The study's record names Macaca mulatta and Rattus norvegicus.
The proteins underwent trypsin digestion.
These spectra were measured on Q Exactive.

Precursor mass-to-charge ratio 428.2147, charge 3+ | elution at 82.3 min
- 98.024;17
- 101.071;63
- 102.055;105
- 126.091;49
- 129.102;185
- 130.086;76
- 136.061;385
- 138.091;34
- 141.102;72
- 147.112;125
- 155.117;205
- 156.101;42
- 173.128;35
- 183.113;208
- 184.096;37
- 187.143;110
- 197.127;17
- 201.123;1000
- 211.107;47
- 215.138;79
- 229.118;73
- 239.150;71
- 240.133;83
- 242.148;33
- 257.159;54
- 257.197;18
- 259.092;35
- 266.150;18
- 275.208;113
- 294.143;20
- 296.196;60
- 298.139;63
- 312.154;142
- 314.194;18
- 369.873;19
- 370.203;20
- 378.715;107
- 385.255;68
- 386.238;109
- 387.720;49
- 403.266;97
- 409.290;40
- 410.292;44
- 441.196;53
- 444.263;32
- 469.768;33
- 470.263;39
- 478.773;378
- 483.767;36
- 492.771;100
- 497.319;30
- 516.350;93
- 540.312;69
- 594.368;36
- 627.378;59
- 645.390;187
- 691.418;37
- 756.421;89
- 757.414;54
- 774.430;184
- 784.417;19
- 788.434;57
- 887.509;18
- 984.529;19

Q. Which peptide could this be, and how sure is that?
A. DLS(ph)LEEIQKK, very strong

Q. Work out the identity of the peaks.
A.
  101.071 imm. Q
  102.055 imm. E
  129.102 y1-H2O
  130.086 y1-NH3
  147.112 y1
  201.123 a2
  211.107 b2-H2O
  229.118 b2
  242.148 internal IQ
  257.159 internal QK
  257.197 y2-H2O
  259.092 internal EE
  275.208 y2
  298.139 b3-H3PO4
  314.194 y5-H2O²⁺
  378.715 y6-H2O²⁺
  385.255 y3-H2O
  386.238 y3-NH3
  387.720 y6²⁺
  403.266 y3
  444.263 y7²⁺
  478.773 y8-H3PO4²⁺
  516.350 y4
  627.378 y5-H2O
  645.390 y5
  756.421 y6-H2O
  757.414 y6-NH3
  774.430 y6
  887.509 y7

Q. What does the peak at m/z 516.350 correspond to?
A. That's y4 at m/z 516.350, in other words the last 4 residues (IQKK), charge 1+.

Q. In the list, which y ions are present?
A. y1, y2, y3, y4, y5, y6 and y7.

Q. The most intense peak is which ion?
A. What appears at m/z 201.123 is a2, namely the first 2 residues (DL), charge 1+, minus CO.

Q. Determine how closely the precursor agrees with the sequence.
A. The mass error is +0.4 ppm, as the calculated m/z is 428.2145.